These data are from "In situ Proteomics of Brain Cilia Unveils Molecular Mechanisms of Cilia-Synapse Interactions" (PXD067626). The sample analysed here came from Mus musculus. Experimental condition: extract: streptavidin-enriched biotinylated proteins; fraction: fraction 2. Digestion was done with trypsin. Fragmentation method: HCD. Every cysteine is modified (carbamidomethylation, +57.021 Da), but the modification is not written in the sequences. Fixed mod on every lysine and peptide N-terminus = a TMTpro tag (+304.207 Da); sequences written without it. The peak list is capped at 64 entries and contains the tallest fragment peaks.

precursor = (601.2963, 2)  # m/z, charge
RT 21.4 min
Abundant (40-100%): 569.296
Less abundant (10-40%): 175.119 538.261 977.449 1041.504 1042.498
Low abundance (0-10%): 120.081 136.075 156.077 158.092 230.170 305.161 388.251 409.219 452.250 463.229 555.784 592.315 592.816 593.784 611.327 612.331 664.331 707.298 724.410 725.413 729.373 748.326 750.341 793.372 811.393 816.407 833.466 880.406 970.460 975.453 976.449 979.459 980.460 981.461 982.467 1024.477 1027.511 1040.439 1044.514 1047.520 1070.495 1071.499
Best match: M(ox)PDESFR (99%)
Mods: oxidation on M1 | Precursor mass error: +0.9 ppm | Share of listed intensity explained: 54% | Bonds covered: 5 of 6 | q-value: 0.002 | Measured neutral mass: 1200.578 Da | Residues whose order the peaks leave open: P2-D3
Annotation: y1 +R 175.12, y3 +SF 409.22, y4 +E 538.26, y6 +PD 750.34, b1 +M(ox) 452.25, b3 +PD 664.33, b4 +E 793.37, b5 +S 880.41, y1-17 158.09, y2-17 305.16, b4-64 729.37, b5-64 816.41, precursor-64^2 569.30, immonium F 120.08